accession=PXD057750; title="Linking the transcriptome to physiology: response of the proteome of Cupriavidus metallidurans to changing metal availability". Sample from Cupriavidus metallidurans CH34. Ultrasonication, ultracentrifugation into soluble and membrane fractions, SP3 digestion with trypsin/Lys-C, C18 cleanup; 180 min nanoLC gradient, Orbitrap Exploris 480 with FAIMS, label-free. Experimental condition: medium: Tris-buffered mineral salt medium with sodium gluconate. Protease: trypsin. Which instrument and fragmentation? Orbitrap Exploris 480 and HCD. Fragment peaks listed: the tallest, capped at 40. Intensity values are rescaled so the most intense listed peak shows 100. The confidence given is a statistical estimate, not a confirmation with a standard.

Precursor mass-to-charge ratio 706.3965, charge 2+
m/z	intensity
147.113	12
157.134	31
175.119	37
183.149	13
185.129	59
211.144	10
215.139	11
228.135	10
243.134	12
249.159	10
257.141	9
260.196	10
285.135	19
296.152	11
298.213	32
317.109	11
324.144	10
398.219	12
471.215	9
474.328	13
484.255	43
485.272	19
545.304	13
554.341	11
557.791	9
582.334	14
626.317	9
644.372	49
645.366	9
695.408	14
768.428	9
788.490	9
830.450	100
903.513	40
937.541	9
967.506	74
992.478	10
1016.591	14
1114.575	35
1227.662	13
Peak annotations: y1 175.12, y4 545.30, y5 644.37, y6 830.45, y7 967.51, y7^2+ 484.26, y8 1114.58, y8^2+ 557.79, y9 1227.66, b2 185.13, b3 298.21, b5 582.33, b6 768.43, a2 157.13, a5 554.34, int LE-CO 215.14, int VQ 228.14, int LE 243.13, int FH-CO 257.14, int FH 285.14, int HW-CO 296.15, int HW 324.14, int LFH 398.22, int FHW 471.22
Leading candidate: ALLFHWVQLER, 99%
Modifications: none
Calculated mass: 1410.7772 Da
Precursor error: +0.9 ppm
Intensity explained: 75%
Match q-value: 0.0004
Measured neutral mass: 1410.778 Da
Termini: one end was not made by the enzyme